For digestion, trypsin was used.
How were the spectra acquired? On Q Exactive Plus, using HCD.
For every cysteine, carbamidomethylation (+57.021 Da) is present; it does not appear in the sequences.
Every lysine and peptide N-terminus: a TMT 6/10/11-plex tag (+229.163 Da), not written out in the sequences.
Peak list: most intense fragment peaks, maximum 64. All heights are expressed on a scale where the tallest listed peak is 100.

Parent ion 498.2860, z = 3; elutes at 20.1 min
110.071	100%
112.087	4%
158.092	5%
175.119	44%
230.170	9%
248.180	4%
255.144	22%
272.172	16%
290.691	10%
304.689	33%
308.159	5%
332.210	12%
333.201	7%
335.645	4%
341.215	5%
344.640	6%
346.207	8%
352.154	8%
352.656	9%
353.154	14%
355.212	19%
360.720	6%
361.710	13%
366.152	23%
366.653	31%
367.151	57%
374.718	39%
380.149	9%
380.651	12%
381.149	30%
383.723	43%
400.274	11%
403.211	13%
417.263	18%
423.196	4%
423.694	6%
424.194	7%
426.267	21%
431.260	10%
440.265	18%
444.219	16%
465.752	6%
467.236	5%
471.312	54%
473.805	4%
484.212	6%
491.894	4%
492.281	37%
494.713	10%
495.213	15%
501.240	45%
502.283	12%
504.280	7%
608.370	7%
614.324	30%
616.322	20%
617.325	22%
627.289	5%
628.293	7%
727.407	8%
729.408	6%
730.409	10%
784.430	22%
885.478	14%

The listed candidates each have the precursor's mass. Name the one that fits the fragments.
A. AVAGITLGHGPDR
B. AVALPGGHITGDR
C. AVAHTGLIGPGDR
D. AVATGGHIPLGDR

Choose C, AVAHTGLIGPGDR. b and y ions matched to peaks: 4 for A, 3 for B, 14 for C and 3 for D.

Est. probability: 0.99
Fragment matches: 110.071 [imm(H)], 112.087 [imm(R-NH3)], 158.092 [y1-NH3], 175.119 [y1], 230.170 [tag ion], 304.689 [b4 2+], 341.215 [internal GLIG], 346.207 [b5-H2O 2+], 355.212 [b5 2+], 374.718 [b6-H2O 2+], 383.723 [b6 2+], 400.274 [b2], 431.260 [b7-H2O 2+], 440.265 [b7 2+], 444.219 [y4], 471.312 [b3], 484.212 [y5-NH3], 492.281 [prec-H2O 3+], 501.240 [y5], 608.370 [b4], 614.324 [y6], 727.407 [y7], 784.430 [y8], 885.478 [y9]